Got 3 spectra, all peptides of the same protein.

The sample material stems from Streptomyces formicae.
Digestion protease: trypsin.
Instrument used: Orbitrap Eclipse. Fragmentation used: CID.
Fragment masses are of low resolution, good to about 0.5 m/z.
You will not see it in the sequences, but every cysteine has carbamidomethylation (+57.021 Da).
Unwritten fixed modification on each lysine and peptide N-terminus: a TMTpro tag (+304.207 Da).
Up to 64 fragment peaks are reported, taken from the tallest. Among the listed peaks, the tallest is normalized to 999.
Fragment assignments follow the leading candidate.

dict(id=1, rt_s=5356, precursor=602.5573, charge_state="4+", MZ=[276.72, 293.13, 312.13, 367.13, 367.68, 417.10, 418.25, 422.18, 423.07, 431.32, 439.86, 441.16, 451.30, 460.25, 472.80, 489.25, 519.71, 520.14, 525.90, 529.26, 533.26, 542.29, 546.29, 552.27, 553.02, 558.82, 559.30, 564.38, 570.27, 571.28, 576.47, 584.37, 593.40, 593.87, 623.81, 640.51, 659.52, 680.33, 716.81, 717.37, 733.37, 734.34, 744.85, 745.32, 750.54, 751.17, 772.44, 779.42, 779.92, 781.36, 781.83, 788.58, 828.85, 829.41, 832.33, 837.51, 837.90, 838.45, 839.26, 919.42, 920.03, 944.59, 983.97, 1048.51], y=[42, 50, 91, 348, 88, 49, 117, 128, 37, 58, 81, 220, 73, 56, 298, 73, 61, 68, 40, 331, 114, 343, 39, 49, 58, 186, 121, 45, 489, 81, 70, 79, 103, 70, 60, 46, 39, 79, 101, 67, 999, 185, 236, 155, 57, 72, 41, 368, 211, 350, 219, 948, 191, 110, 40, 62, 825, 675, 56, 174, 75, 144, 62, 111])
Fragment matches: 312.13 [y2], 367.13 [y5++ or b4++], 418.25 [b1], 439.86 [y10+++], 441.16 [y3], 460.25 [y7++], 489.25 [b2], 552.27 [y4-H2O], 570.27 [y4], 571.28 [y4 M+1], 623.81 [b8++], 659.52 [y10++], 680.33 [b9++], 716.81 [y11++], 733.37 [b4 or y5], 744.85 [b10++], 779.42 [b11-H2O++], 781.36 [y12++], 788.58 [b11++], 828.85 [y13-H2O++ or b12-H2O++], 832.33 [y6], 837.90 [y13++ or b12++], 919.42 [y7], 983.97 [b14++], 1048.51 [y8 or b15++]
Peptide matches:
1. LADELEDRIESVYEEHR 0.99

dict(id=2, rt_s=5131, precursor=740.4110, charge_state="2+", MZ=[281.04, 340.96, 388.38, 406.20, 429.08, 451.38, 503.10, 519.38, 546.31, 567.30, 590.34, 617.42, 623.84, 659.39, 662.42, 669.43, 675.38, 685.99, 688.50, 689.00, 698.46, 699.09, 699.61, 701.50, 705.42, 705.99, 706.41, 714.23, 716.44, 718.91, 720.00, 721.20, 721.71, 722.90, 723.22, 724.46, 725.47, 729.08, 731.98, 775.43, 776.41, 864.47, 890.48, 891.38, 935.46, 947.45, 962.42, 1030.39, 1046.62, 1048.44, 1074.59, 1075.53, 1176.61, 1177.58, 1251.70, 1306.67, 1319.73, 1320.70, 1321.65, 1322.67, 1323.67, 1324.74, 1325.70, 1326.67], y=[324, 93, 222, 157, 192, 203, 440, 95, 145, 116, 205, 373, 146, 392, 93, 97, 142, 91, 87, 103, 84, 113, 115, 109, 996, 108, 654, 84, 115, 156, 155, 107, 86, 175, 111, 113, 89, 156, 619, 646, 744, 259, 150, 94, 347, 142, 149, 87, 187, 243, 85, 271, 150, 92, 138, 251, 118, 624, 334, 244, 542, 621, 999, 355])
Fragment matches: 388.38 [y7++], 406.20 [b1], 519.38 [b2], 590.34 [b3], 662.42 [y6], 705.42 [b4], 775.43 [y7], 890.48 [y8], 891.38 [y8 M+1], 1074.59 [y10], 1176.61 [b9], 1177.58 [b9 M+1]
Peptide matches:
1. TLADLAGVMER 0.99

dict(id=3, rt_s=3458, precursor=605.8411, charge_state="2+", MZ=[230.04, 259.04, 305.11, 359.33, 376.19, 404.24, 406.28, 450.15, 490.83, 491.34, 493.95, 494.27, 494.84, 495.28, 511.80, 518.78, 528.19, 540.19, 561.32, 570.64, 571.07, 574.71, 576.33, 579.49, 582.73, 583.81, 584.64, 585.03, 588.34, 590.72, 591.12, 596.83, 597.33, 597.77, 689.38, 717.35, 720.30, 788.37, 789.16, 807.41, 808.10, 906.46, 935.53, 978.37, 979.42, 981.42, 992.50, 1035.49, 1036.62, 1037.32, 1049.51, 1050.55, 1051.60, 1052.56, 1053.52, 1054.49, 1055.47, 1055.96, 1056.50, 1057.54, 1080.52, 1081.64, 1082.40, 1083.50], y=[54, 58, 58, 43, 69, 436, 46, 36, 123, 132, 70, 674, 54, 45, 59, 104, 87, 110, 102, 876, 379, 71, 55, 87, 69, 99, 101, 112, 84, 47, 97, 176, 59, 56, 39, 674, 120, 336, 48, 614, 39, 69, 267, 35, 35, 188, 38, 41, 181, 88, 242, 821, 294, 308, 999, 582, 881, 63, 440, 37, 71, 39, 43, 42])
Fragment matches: 259.04 [y2-NH3], 376.19 [a1], 404.24 [b1], 406.28 [y3-NH3], 491.34 [b2], 494.27 [y4], 588.34 [b3], 596.83 [precursor-H2O++], 689.38 [a4], 717.35 [b4], 720.30 [y6], 788.37 [b5], 807.41 [y7], 935.53 [b6], 1036.62 [b7]
Peptide matches:
1. VSPEAFTR 0.99

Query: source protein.
Phosphoglucosamine mutase (glmM, A0A291QEC1).

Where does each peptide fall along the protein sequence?
LADELEDRIESVYEEHR (123-139), VSPEAFTR (194-201), TLADLAGVMER (364-374).

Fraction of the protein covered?
Sequence coverage is 8% (36 of 452 residues).